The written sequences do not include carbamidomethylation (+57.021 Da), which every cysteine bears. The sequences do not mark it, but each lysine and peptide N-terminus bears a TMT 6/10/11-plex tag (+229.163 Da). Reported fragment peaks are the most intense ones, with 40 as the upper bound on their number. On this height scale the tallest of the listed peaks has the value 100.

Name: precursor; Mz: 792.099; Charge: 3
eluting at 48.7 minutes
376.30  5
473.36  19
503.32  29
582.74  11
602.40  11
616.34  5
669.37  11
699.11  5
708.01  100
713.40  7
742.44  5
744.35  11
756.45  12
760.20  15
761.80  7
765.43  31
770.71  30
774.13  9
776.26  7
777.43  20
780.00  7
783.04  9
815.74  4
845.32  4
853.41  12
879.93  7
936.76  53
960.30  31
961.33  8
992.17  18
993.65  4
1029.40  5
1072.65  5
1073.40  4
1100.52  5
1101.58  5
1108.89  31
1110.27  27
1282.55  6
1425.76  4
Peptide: SADLQTN(deam)GCVTTARPVPK
Confidence: almost certain, 98%
PTMs: deamidation on N7
Elemental formula: C95[13C]8H174N26[15N]2O33S
Share of listed intensity explained: 58%
Bonds covered: 9 of 17
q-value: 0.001
Neutral mass: 2373.275 Da
Residues the ladder does not order: A2-D3, G8-R14, P15-V16
Assignments:
y1 376.30
y2 473.36
y4 669.37
y11++ 708.01
y12++ 765.43
y13++ 815.74
y14++ 879.93
y15++ 936.76
y17++ 1029.40
b3 503.32
b4 616.34
b5 744.35
b6 845.32
b7 960.30
b14++ 853.41
y12-H2O++ 756.45
b7 isotope 961.33

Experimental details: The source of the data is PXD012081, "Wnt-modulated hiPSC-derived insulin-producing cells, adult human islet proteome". Material from Homo sapiens was analysed. Digestion protease: trypsin. The mass spectrometer used was Orbitrap Fusion, with CID as the fragmentation method. The fragment scans are low resolution (about ±0.5 m/z).